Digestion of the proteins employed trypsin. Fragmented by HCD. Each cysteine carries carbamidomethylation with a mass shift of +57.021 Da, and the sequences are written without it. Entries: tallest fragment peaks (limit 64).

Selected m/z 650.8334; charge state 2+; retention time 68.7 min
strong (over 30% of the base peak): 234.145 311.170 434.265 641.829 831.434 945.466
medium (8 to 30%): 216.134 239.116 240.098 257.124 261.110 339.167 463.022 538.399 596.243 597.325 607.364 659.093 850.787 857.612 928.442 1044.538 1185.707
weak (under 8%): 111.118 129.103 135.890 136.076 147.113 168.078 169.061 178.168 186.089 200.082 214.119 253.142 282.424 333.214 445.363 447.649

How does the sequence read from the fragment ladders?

Converting the precursor at m/z 650.8334 (2+) to neutral mass gives 1299.652 Da.

y series, C-terminal residue first, counted from water plus a proton (19.018):
y1 147.113: +128.095 = K
y2 234.145: +87.032 = S
y3 333.214: +99.069 = V
y4 434.265: +101.051 = T
y5 597.325: +163.060 = Y
y7 831.434: +234.109 = a gap that may be A + Y, or F + S, or H + P (this step gives no order)
y8 945.466: +114.032 = N
y9 1044.538: +99.072 = V
Gap from the last y ion to MH+: 256.12 = a mass that would fit Q + Q

Reading the b ions from the N-terminus, with a proton (1.007) as the start:
b2 186.089: +185.082 = a gap that may be A + N, or G + Q (this step gives no order)
b3 257.124: +71.035 = A

Reading, N- to C-terminus: <185.082>AVN<234.109>YTVSK (unresolved stretches are given as masses).

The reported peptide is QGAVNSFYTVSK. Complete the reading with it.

Gap 185.082 -> QG (185.080)
Gap 234.109 -> SF (234.100)
Peptide mass: 1299.646 Da (calculated).

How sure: 0.99
Peak identities: y1 (147.113), y2 (234.145), y3 (333.214), y4 (434.265), y5 (597.325), y7 (831.434), y8 (945.466), y9 (1044.538), b2 (186.089), b3 (257.124), y1-H2O (129.103), y2-H2O (216.134), y8-NH3 (928.442), b2-H2O (168.078), b2-NH3 (169.061), b3-H2O (239.116), b3-NH3 (240.098), b4-NH3 (339.167), precursor-H2O 2+ (641.829), internal-VN (214.119), imm(Y) (136.076)